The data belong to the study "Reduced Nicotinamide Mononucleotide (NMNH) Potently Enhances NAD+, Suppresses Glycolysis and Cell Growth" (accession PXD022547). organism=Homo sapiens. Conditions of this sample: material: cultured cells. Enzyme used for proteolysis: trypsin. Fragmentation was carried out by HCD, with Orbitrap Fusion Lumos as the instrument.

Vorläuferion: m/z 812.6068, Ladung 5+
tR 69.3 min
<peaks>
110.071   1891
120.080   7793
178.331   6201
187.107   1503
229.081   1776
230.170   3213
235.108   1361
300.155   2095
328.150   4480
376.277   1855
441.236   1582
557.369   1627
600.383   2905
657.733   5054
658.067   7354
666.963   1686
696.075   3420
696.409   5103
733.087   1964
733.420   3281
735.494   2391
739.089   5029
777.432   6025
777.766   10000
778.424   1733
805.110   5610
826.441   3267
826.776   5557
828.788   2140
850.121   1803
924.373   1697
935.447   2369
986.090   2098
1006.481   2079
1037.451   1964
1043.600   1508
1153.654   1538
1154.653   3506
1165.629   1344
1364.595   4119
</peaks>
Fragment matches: y14 3+ isotope at 777.766, F immonium at 120.080, y11 3+ isotope at 658.067, y14 3+ at 777.432, y15 3+ isotope at 826.776, y12 3+ isotope at 696.409, y11 3+ at 657.733, y13 3+ at 739.089, b3 at 328.150, b13 at 1364.595, y12 3+ at 696.075, y15 3+ at 826.441, whole tag at 230.170, y9 3+ at 600.383, y6 2+ at 735.494, b8 at 935.447, y11 2+ at 986.090, a3 at 300.155, b9 at 1006.481, H immonium at 110.071, y1 at 376.277, y16 3+ at 850.121, b2 at 229.081, y5 2+ at 666.963, y8 3+ at 557.369, b4 at 441.236, y12 2+ at 1043.600
Rank 1: [Acetyl]-ADVLDLHEAGGEDFAM[Oxidation]DEDGDESIHK[TMT6plex]LK[TMT6plex]EK[TMT6plex] [99%]
Mods: acetylation on the N-terminus, oxidation on M16, a TMT 6/10/11-plex tag on K26, a TMT 6/10/11-plex tag on K28 and a TMT 6/10/11-plex tag on K30; Theoretical neutral mass: 4058.0035 Da; Intensity explained: 74%; Cleavages seen: 17 of 29; Residues whose order the peaks leave open: A1-D2, D5-E8, G10-D13, G20-D21, S23-I24, K26-E29